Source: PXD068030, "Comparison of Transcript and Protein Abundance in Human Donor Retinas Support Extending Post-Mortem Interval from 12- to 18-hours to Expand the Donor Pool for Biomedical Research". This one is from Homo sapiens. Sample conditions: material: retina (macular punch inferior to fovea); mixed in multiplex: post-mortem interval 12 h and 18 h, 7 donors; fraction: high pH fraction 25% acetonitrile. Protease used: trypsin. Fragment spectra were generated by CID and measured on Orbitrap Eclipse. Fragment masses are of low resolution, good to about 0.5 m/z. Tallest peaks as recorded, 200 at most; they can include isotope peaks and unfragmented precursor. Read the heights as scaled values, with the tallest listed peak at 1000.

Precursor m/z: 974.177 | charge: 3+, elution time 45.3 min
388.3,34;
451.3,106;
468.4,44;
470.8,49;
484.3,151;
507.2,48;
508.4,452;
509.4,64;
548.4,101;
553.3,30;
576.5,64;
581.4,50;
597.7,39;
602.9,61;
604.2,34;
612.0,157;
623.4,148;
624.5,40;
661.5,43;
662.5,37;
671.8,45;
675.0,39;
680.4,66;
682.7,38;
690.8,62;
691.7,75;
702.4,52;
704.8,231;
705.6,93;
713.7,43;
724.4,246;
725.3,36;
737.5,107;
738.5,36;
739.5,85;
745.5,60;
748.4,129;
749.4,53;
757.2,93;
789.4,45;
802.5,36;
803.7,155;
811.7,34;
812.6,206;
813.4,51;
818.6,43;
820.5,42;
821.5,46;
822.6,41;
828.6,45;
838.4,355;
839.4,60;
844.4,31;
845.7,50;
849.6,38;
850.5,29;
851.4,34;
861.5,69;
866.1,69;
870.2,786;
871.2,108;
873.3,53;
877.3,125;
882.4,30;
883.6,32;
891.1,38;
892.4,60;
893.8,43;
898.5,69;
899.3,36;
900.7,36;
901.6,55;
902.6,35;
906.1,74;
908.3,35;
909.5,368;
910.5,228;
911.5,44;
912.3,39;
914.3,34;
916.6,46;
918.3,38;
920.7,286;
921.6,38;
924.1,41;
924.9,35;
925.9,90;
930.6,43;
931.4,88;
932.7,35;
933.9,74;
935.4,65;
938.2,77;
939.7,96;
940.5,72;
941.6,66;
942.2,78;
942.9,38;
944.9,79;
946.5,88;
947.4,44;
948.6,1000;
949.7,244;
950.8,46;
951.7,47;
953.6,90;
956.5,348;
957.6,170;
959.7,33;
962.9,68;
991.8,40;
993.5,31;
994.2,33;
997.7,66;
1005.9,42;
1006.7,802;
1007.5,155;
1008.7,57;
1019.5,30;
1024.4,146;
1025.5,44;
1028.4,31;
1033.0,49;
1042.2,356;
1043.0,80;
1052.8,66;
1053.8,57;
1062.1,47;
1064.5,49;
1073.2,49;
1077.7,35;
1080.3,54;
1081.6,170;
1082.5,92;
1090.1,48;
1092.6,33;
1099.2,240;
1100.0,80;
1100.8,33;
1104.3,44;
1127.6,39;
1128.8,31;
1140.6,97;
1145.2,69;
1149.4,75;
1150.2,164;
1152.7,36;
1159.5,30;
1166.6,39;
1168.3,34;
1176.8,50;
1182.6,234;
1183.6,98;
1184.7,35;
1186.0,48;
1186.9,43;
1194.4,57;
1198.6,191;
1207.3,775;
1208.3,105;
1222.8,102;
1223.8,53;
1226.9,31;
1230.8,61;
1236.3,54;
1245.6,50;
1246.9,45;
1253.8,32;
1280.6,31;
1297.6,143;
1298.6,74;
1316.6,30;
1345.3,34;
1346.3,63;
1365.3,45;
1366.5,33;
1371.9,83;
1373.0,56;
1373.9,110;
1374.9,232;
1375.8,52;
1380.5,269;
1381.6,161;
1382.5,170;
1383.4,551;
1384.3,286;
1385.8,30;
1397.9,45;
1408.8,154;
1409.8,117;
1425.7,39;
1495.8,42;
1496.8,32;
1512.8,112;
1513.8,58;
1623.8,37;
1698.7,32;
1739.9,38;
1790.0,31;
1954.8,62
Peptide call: [+304.2071]-K[+304.2071]TEPSAWSQDTGDANTN[+0.9840]GK[+304.2071]
Confidence in the match: firm, 99%
Formula: C106[13C]21H201N27[15N]6O44; Share of listed intensity explained: 42%; Cleavages seen: 15 of 18; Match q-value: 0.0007; Protein match: Protein LYRIC (MTDH, Q86UE4); Organism: Homo sapiens; Residues whose order the peaks leave open: T2-E3, P4-A6
Labelled peaks:
- y1, 451.3
- b3++, 484.3
- y2, 508.4
- y2 iso1, 509.4
- b6++, 612.0
- y3, 623.4
- y3 iso1, 624.5
- y4, 724.4
- y4 iso1, 725.3
- b1, 737.5
- b1 iso1, 738.5
- b8++ or y12-NH3++, 748.4
- y12++, 757.2
- b9-H2O++, 803.7
- b9++, 812.6
- y5, 838.4
- y5 iso1, 839.4
- b10++, 870.2
- y6, 909.5
- y6 iso1, 910.5
- b11++, 920.7
- b13++, 1006.7
- y7, 1024.4
- y7 iso1, 1025.5
- b14++ or y17++, 1042.2
- y8, 1081.6
- y8 iso1, 1082.5
- b15++, 1099.2
- b16-H2O++, 1140.6
- y9, 1182.6
- y9 iso1, 1183.6
- b17++, 1207.3
- b6, 1222.8
- b6 iso1, 1223.8
- y10, 1297.6
- y10 iso1, 1298.6
- b7, 1408.8
- b7 iso1, 1409.8
- y11, 1425.7
- b8, 1495.8
- b8 iso1, 1496.8
- y12, 1512.8
- y12 iso1, 1513.8
- b9, 1623.8
- y13, 1698.7